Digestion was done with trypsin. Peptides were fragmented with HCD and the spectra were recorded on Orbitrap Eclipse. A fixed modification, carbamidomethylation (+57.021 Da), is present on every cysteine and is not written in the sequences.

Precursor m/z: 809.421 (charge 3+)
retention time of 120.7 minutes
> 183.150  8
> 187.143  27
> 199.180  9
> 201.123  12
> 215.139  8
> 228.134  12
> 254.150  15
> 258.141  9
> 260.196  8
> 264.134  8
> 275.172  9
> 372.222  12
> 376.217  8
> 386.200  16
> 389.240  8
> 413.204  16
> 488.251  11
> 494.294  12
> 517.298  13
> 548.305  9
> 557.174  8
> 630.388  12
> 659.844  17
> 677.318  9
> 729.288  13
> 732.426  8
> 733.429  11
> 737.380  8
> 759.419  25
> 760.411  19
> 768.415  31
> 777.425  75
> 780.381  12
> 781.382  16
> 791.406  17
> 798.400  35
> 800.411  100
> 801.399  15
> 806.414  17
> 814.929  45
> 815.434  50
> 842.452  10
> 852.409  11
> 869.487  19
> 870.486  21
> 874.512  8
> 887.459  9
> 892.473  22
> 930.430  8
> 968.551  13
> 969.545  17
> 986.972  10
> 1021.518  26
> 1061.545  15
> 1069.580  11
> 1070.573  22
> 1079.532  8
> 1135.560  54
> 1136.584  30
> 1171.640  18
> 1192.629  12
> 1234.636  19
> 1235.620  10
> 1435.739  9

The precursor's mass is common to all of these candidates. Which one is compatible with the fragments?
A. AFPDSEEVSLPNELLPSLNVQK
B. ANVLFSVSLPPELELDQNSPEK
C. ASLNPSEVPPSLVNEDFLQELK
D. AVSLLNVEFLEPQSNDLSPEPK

C = ASLNPSEVPPSLVNEDFLQELK. For the b and y ions, the match counts are 1 for A, 0 for B, 13 for C and 1 for D.

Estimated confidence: firm, 99%
Peak assignments: y2 +LK 260.196; y3 +E 389.240; y4 +Q 517.298; y5 +L 630.388; y7 +DF 892.473; y8 +E 1021.518; y9 +N 1135.560; y10 +V 1234.636; y14 2+ 814.929; b4 386.200; b8 798.400; b11 +PPS 1079.532; b12 +L 1192.629; y14-NH3 2+ 806.414; b3-H2O 254.150; b8-H2O 780.381; b8-NH3 781.382; int(PSEV) 413.204; int(PPSLV) 494.294; y14 2+ isotope 815.434